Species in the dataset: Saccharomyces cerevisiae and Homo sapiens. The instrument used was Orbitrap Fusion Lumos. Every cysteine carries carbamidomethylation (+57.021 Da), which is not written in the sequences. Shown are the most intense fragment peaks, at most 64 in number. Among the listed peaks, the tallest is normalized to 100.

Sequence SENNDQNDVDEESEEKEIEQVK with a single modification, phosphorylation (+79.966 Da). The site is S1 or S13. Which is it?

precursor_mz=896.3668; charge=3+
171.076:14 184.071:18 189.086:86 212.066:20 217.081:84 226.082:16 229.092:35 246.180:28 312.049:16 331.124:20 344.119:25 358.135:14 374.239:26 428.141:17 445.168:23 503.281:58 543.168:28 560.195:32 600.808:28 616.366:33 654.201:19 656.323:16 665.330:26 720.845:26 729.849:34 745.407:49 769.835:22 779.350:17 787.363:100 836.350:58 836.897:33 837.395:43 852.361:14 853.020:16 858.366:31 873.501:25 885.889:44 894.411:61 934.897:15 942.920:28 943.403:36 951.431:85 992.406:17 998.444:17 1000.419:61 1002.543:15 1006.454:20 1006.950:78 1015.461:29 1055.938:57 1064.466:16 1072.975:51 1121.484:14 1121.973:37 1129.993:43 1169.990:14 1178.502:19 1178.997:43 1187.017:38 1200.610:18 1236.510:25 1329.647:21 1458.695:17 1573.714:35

S13 fits b2 at 217.081, y13²⁺ at 836.350 and y16²⁺ at 1000.419; the alternative, S1, fails to. The modification is located at S13, i.e. SENNDQNDVDEES(+79.97)EEKEIEQVK.

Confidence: 99%
Fragment matches:
m/z 787.363: y13-H3PO4²⁺
m/z 189.086: a2
m/z 951.431: y16-H3PO4²⁺
m/z 217.081: b2
m/z 1000.419: y16²⁺
m/z 894.411: y15-H3PO4²⁺
m/z 836.350: y13²⁺
m/z 503.281: y4
m/z 1055.938: y17-NH3²⁺
m/z 1072.975: y18-H3PO4²⁺
m/z 745.407: y6
m/z 885.889: y14²⁺
m/z 837.395: y14-H3PO4²⁺+i
m/z 1129.993: y19-H3PO4²⁺
m/z 1187.017: y20-H3PO4²⁺
m/z 1121.973: y18²⁺
m/z 943.403: y15²⁺
m/z 1573.714: y13-H3PO4
m/z 229.092: int(NN)
m/z 729.849: y12-H3PO4²⁺
m/z 616.366: y5
m/z 836.897: y14-H3PO4²⁺
m/z 560.195: b5
m/z 1015.461: y17-H3PO4²⁺
m/z 246.180: y2
m/z 543.168: b5-NH3
m/z 600.808: y10-H3PO4²⁺
m/z 665.330: y11-H3PO4²⁺
m/z 374.239: y3
m/z 344.119: int(NND)
m/z 873.501: y7
m/z 445.168: b4
m/z 769.835: y12-H2O²⁺
m/z 1329.647: y11-H3PO4
m/z 331.124: b3
m/z 1200.610: y10-H3PO4
m/z 428.141: b4-NH3
m/z 1458.695: y12-H3PO4
m/z 1002.543: y8
m/z 358.135: int(ENN)
m/z 1169.990: y19-H2O²⁺